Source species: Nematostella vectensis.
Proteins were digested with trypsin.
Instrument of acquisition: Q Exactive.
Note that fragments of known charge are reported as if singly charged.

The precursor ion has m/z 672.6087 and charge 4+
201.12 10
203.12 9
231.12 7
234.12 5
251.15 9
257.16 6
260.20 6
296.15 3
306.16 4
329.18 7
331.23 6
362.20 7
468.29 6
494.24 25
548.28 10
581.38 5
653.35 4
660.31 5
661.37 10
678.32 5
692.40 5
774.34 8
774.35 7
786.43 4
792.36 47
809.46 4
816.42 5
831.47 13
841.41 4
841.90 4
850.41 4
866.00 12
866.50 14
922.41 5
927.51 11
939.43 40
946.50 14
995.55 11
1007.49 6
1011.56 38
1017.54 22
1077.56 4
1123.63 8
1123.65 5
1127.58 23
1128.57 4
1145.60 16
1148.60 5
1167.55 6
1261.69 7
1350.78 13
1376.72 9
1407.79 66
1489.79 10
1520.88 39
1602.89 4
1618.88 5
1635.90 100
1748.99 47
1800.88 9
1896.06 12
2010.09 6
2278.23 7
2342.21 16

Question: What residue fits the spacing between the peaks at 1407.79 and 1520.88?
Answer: The observed gap, 113.09, agrees with the residue mass of leucine or isoleucine (L/I), 113.08.

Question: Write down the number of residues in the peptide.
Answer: Residues: 26.

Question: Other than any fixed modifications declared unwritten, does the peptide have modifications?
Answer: No, there is none to report.

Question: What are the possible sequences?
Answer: LHGGEPSNFLDLGGGIKEEGVLHALK
Est. probability: 99%
Runners-up: none

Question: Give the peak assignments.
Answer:
* 1635.90 = y16
* 1407.79 = y14
* 1748.99 = y17
* 792.36 = b8
* 939.43 = b9
* 1520.88 = y15
* 494.24 = b5
* 866.50 = y8
* 1350.78 = y13
* 1896.06 = y18
* 866.00 = y17-H2O(2+)
* 995.55 = y9
* 251.15 = b2
* 774.35 = b8-H2O
* 331.23 = y3
* 468.29 = y4
* 2010.09 = y19
* 1167.55 = b11
* 260.20 = y2
* 660.31 = b7-H2O
* 1123.65 = y10
* 581.38 = y5
* 678.32 = b7
* 1618.88 = y16-NH3
* 922.41 = b9-NH3
* 809.46 = y16-H2O(2+)
* 296.15 = b6(2+)